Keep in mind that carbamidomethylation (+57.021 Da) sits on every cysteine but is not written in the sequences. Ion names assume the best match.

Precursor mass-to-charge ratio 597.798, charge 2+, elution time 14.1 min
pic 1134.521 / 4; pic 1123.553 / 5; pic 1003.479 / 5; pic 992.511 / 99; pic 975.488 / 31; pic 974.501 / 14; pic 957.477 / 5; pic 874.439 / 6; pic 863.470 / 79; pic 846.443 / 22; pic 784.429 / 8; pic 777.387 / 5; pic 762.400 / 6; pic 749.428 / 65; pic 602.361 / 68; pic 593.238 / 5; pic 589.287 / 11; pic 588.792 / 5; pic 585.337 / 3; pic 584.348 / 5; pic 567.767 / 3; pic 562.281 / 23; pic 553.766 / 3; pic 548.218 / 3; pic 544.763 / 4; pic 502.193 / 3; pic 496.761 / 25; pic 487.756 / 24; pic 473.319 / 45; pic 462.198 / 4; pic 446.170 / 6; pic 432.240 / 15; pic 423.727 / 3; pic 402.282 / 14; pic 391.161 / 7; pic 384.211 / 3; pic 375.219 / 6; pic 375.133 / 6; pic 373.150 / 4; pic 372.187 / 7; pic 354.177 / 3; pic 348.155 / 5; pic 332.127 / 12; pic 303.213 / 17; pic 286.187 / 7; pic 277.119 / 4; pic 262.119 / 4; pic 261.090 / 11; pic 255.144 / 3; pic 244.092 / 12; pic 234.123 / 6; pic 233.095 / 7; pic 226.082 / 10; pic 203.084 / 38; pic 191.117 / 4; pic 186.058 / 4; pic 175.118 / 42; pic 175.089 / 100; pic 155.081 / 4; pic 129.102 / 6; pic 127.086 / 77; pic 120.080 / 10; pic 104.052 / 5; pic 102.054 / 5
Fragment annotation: 102.054 = imm E | 104.052 = imm M | 120.080 = imm F | 175.089 = a2 | 175.118 = y1 | 203.084 = b2 | 226.082 = int. EN-H2O | 233.095 = int. ME-CO | 234.123 = int. NF-CO | 244.092 = int. EN | 261.090 = int. ME | 262.119 = int. NF | 277.119 = int. FE | 286.187 = y2-NH3 | 303.213 = y2 | 332.127 = b3 | 348.155 = int. FEA | 373.150 = int. ENF-H2O | 375.133 = int. MEN | 375.219 = y6++ | 391.161 = int. ENF | 402.282 = y3 | 423.727 = y7-NH3++ | 432.240 = y7++ | 446.170 = b4 | 462.198 = int. NFEA | 473.319 = y4 | 487.756 = y8-H2O++ | 496.761 = y8++ | 553.766 = y9-NH3++ | 562.281 = y9++ | 584.348 = y5-H2O | 585.337 = y5-NH3 | 588.792 = precursor-H2O++ | 589.287 = precursor-NH3++ | 593.238 = b5 | 602.361 = y5 | 749.428 = y6 | 846.443 = y7-NH3 | 863.470 = y7 | 974.501 = y8-H2O | 975.488 = y8-NH3 | 992.511 = y8 | 1123.553 = y9
Leading candidate: AMENFEAVKR
Reliability: very strong
Mods: none
Formula: C51H83N15O16S
Intensity explained: 85%
Bonds covered: 9 of 9
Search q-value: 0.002
Observed mass: 1193.581 Da
Order not shown by the fragments: none

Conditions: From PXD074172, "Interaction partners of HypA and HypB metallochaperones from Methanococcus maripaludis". Origin (species): Methanococcus maripaludis. Sample conditions: material: Strep-Tactin affinity-purified protein complexes. Digestion was done with trypsin. The data come from Orbitrap Fusion Lumos.